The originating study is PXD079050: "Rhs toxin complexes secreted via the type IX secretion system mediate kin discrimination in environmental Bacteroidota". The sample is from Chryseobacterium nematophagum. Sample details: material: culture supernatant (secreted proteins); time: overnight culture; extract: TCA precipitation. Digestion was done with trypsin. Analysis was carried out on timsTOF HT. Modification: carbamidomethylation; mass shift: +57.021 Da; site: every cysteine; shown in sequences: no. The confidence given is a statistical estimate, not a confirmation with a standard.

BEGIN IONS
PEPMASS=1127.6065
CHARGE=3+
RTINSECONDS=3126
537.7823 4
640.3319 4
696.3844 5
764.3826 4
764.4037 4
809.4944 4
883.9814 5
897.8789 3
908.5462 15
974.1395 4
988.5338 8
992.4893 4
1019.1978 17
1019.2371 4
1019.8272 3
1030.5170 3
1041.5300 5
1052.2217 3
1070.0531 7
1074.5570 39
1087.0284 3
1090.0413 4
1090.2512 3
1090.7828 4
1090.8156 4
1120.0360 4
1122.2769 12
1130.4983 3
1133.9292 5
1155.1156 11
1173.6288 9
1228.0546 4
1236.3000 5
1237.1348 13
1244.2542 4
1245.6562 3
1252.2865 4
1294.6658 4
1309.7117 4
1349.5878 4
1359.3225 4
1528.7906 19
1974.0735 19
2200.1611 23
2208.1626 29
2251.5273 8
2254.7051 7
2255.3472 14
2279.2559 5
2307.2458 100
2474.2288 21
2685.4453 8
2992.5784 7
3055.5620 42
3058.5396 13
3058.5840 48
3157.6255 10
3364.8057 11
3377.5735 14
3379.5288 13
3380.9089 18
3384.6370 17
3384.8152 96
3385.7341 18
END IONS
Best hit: LLVPGSELVGTDPNTRNPIYAVPNVGVM[+15.9949]SGIGK (confidence 0.90)
Molecular formula: C149H246N40O47S; Mass error: +4.9 ppm; Protein match: Type IX secretion system protein PorV domain-containing protein (D1631_08170, A0A3M7LDE2); Position in protein: 265-297; Species: Chryseobacterium nematophagum; Observed mass: 3379.798 Da
Assigned peaks:
mz,ion
537.7823,y11²⁺
696.3844,b7
764.4037,y8
908.5462,b9
1019.1978,y30³⁺
1052.2217,y31³⁺
1074.5570,y11
1173.6288,y12
1237.1348,y24²⁺
1974.0735,b19
2200.1611,y21
2208.1626,b21
2279.2559,a22
2307.2458,b22
2685.4453,y26
3055.5620,y30